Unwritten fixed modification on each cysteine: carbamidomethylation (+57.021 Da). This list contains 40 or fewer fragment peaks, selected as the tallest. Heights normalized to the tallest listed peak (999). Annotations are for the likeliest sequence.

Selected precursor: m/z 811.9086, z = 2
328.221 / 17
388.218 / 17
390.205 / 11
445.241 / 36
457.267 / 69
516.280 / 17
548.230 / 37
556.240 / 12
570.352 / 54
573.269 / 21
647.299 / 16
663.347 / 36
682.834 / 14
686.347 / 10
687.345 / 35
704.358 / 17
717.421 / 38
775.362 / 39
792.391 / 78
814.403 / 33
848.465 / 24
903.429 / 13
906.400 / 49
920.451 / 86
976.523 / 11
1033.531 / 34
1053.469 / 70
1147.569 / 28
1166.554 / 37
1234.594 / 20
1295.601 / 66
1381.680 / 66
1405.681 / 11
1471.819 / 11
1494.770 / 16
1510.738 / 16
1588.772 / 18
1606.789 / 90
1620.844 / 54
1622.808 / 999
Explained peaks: b2 328.221, internal-EIF 390.205, b3 457.267, y4 548.230, b4 570.352, y5 647.299, b5 717.421, y6 775.362, b6 848.465, y7 906.400, b7 976.523, y8 1053.469, y9 1166.554, y10 1295.601, p 1622.808
Peptide: LK(hib)EIFMQVEDER
Assignment confidence: moderate, 80%

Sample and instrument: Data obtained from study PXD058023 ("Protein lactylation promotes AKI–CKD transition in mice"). The sample analysed here came from Mus musculus. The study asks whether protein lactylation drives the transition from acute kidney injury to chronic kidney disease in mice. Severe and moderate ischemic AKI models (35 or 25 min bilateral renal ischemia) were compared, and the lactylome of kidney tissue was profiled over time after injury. Conditions of this sample: material: kidney. Digestion enzyme: trypsin. Instrument | timsTOF Pro. Multiply charged fragments may be listed at their singly charged m/z, since the data were charge-deconvoluted.